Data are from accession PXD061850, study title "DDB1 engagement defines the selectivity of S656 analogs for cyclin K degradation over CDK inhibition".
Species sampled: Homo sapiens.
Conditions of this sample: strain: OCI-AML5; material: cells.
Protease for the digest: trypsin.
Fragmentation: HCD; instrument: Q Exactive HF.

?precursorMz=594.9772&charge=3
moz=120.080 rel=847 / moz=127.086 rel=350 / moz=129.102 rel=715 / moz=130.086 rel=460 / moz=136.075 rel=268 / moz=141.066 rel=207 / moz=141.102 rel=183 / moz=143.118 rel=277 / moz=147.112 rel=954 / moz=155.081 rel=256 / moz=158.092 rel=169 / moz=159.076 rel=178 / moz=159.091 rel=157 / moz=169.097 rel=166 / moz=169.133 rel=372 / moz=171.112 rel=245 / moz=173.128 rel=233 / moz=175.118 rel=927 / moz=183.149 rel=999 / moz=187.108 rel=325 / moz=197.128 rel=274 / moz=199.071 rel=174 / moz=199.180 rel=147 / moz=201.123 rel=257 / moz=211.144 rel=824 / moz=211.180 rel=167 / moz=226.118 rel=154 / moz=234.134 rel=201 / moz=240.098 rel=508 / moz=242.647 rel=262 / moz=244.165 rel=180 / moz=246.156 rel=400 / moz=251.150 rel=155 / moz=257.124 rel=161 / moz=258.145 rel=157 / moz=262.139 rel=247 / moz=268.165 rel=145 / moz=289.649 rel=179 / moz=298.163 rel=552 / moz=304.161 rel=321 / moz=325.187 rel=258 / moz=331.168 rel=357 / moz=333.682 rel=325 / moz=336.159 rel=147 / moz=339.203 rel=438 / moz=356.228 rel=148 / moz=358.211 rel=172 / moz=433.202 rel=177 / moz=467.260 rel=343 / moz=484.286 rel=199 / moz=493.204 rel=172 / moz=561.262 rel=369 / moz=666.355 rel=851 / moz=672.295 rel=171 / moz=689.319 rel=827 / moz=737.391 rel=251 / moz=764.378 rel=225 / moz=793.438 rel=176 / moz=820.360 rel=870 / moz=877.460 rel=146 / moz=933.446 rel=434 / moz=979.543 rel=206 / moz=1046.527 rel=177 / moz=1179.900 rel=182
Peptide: [+26.0157]-LAQQQAALLMQQEER (85%)
Modified residues: an acetaldehyde adduct on the N-terminus | Calculated monoisotopic mass: 1781.9094 Da | Precursor error: +0.2 ppm | Backbone bonds with an ion: 12 of 14 | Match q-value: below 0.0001 | Protein's organism: Homo sapiens | Measured neutral mass: 1781.910 Da
Peak identities: 175.118 (y1), 304.161 (y2), 433.202 (y3), 561.262 (y4), 689.319 (y5), 820.360 (y6), 933.446 (y7), 1046.527 (y8), 211.144 (b2), 339.203 (b3), 467.260 (b4), 666.355 (b6), 737.391 (b7), 158.092 (y1-NH3), 672.295 (y5-NH3), 336.159 (y5-H2O++), 183.149 (a2)